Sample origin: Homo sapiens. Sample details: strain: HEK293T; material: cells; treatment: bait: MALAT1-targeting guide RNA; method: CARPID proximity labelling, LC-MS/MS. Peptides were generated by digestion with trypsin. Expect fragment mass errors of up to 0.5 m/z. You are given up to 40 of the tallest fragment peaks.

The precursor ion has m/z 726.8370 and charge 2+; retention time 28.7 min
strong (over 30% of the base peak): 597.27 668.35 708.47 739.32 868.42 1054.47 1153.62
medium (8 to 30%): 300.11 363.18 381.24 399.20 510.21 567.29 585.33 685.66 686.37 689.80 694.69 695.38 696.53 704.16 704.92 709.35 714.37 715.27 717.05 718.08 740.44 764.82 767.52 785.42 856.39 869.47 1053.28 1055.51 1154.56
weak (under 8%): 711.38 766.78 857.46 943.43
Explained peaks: 363.18 = y(3)+ +SQ[Deamidated]K, 510.21 = y(4)+ +M[Oxidation], 597.27 = y(5)+ +S, 668.35 = y(6)+ +A, 739.32 = y(7)+ +A, 868.42 = y(8)+ +E, 1054.47 = y(9)+ +W, 1153.62 = y(10)+ +V, 300.11 = b(3)+ +EAV, 399.20 = b(4)+ +V, 585.33 = b(5)+ +W, 714.37 = b(6)+ +E, 785.42 = b(7)+ +A, 856.39 = b(8)+ +A, 943.43 = b(9)+ +S, 381.24 = b(4)-H2O+, 567.29 = b(5)-H2O+, 686.37 = a(6)+, 715.27 = b(6)+ isotope, 740.44 = y(7)+ isotope, 857.46 = b(8)+ isotope, 869.47 = y(8)+ isotope, 1055.51 = y(9)+ isotope, 1154.56 = y(10)+ isotope
Peptide: EAVVWEAASM[Oxidation]SQ[Deamidated]K
Probability correct: 0.95
Mods: oxidation on M10 and deamidation on Q12 | Mass error: -0.5 ppm | Protein's organism: Homo sapiens | Residues whose order the peaks leave open: E1-V3, S11-K13